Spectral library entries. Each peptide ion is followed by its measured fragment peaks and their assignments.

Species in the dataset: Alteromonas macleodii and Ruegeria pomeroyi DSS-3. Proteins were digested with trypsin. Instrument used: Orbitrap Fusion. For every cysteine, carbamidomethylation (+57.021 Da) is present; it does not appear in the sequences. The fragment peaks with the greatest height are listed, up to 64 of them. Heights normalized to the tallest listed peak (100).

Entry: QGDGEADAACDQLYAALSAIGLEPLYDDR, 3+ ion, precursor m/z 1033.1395
157.133 4
169.096 5
171.112 5 int(IG)
175.118 37 y1
183.112 4
183.148 8 int(PL-CO)
187.070 5 int(GE)
197.126 4
201.086 3 int(EA)
211.143 7 int(PL)
226.118 4
235.105 6 int(YA)
244.092 6 int(DQ)
254.149 15
258.106 4 int(GEA)
272.169 7
277.153 3 int(LY)
290.144 49 y2
306.143 7 int(YAA)
316.148 15
325.186 6
373.171 7
404.124 6 int(CDQ)
405.169 5 y3
424.254 4
470.149 4 b5-NH3
487.175 5 b5
498.267 5
546.195 4
566.296 5
609.720 15
611.345 6
612.337 5
639.842 4
657.763 6
666.257 58
727.240 6 b8-NH3
744.280 18 b8
747.789 51
751.296 5
761.342 5 y6-NH3
778.368 97 y6
783.308 44
798.300 6
815.315 18 b9
818.826 19
889.414 14
907.409 44 y7
975.334 6 b10
1020.492 35 y8
1077.519 100 y9
1090.377 6 b11
1190.597 38 y10
1218.432 34 b12
1219.418 7
1261.641 17 y11
1313.501 6 b13-H2O
1314.484 13 b13-NH3
1331.514 39 b13
1348.663 25 y12
1495.552 6
1720.946 6
1979.567 6
2599.533 6
Certainty: almost certain

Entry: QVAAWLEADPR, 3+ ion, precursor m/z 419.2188
155.081 3
158.092 4 y1-NH3
159.078 1
159.091 14 W immonium
170.060 1
171.076 1
171.112 3 int(VA)
172.071 1
172.115 3
173.092 1
174.055 7
175.119 20 y1
182.128 4
183.077 1
183.113 6
187.086 4
191.117 1
197.128 1
198.127 4
199.180 1
200.139 4 a2
201.123 1
202.049 6
210.125 3 b2-H2O
215.138 1
217.137 5
228.134 3 b2
234.144 3
242.149 3 int(VAA)
255.145 9 y2-NH3
258.123 1 int(AW)
258.146 1
272.171 100 y2
281.160 3 b3-H2O
282.143 5 b3-NH3
288.202 2
299.171 5 b3
315.145 3
325.186 2
329.159 3 int(AAW)
335.191 3
352.197 8 b4-H2O
353.181 2 b4-NH3
370.208 6 b4
407.194 1
425.260 4
430.267 1
434.191 1
448.276 1
458.232 1 y4
478.139 1
493.254 1
510.284 1
528.293 3 a5
538.279 2 b5-H2O
539.261 3 b5-NH3
553.323 6
556.287 3 b5
587.279 9 y5
591.312 3
606.332 1
666.399 4
728.369 1
Certainty: almost certain

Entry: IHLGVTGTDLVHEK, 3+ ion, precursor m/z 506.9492
157.133 11
159.076 11 int(TG)
159.091 11
166.061 45
171.076 12
171.112 10 int(LG)
173.128 9 int(VT-CO)
175.119 38
178.133 8
183.112 11 int(VT-H2O)
185.128 9
187.144 9
188.103 16
201.123 20 int(VT)
213.087 9
216.097 18
223.155 29 a2
231.096 9
234.123 32
235.107 9
237.134 15 int(VH)
243.080 8
251.150 100 b2
258.144 22 y2-H2O
260.105 22
267.108 26 int(HE)
276.155 18 y2
285.119 9
336.166 13
364.233 27 b3
366.175 10 int(VHE)
407.241 16 int(HLGV)
409.218 13
413.214 74 y3
421.259 19 b4
463.249 8
465.241 8 int(DLVH)
473.321 12
491.253 8 y9-H2O^2
492.329 12 a5
510.266 33
512.282 42 y4
520.325 27 b5
522.752 9
580.816 10
581.319 11
602.359 11
625.365 28 y5
646.355 9
678.404 9
696.345 40
716.403 21
717.390 24
740.391 34 y6
797.394 38
830.475 16
841.441 10 y7
880.449 9 y8-H2O
894.467 11 b9
898.459 23 y8
930.541 15
981.498 9 y9-H2O
999.507 16 y9
1059.588 9
Certainty: almost certain

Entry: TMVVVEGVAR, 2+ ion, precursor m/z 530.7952
157.097 74 int(GV)
157.132 3
158.092 3 y1-NH3
159.076 2
169.097 3
171.076 2
171.112 2 int(VA)
171.149 19 int(VV-CO)
175.119 29 y1
183.149 2
189.086 14
199.071 9
199.144 13 int(VV)
201.123 5
203.121 5 int(MV-CO)
205.100 94 a2
215.139 2
216.098 2
217.081 5
226.118 2
227.102 4
228.134 2 int(GVA)
229.129 6 y2-NH3
231.116 4 int(MV)
233.095 100 b2
237.123 5
243.134 2
246.156 8 y2
256.093 11
274.102 6
286.138 6 int(VEG)
288.203 4
293.170 3
300.191 3
304.162 4
314.151 3 b3-H2O
330.184 2 int(MVV)
332.163 34 b3
345.222 3 y3
355.160 4
357.215 3
385.210 8 int(VVEG)
402.245 40 y4
417.244 5
431.232 5 b4
484.276 4
488.281 3
513.278 4 y5-H2O
514.263 3 y5-NH3
585.334 14
613.327 3 y6-NH3
620.351 4
629.396 6
630.355 74 y6
656.372 4
716.429 15
721.400 6
729.424 94 y7
784.425 3
787.468 5
828.492 83 y8
844.486 18
849.463 3
1010.518 3
Certainty: almost certain